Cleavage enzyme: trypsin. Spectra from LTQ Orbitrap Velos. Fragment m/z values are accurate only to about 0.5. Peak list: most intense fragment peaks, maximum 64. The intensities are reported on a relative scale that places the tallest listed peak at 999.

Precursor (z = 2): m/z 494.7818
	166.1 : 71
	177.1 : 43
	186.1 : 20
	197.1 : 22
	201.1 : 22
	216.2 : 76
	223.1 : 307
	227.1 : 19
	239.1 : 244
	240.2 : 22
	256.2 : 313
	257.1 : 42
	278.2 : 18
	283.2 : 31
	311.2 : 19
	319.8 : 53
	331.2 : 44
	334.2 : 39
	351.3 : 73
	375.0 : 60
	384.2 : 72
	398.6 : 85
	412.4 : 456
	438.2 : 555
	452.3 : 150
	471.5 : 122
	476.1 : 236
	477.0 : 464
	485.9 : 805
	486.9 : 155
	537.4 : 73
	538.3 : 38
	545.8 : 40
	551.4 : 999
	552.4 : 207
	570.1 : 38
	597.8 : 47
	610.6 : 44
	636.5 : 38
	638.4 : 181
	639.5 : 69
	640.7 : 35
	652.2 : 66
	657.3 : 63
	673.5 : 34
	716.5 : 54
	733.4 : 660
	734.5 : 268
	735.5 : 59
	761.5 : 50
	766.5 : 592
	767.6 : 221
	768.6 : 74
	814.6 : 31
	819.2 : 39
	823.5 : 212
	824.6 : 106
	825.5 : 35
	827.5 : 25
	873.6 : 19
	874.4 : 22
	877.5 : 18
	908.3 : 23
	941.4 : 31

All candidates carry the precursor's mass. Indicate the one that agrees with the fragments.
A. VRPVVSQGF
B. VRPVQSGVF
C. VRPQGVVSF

Which one? A, VRPVVSQGF. For the b and y ions, the match counts are 17 for A, 10 for B and 7 for C.

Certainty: very strong, 99%
Explained peaks: 551.4 b5, 485.9 p-H2O++, 733.4 y7, 766.5 b7, 438.2 y4, 412.4 b8++, 256.2 b2, 223.1 y2, 734.5 y7 isotope, 239.1 b2-NH3, 767.6 b7 isotope, 823.5 b8, 552.4 b5 isotope, 638.4 b6, 452.3 b4, 824.6 b8 isotope, 537.4 y5, 351.3 y3, 166.1 y1, 639.5 b6 isotope, 334.2 y3-NH3, 636.5 y6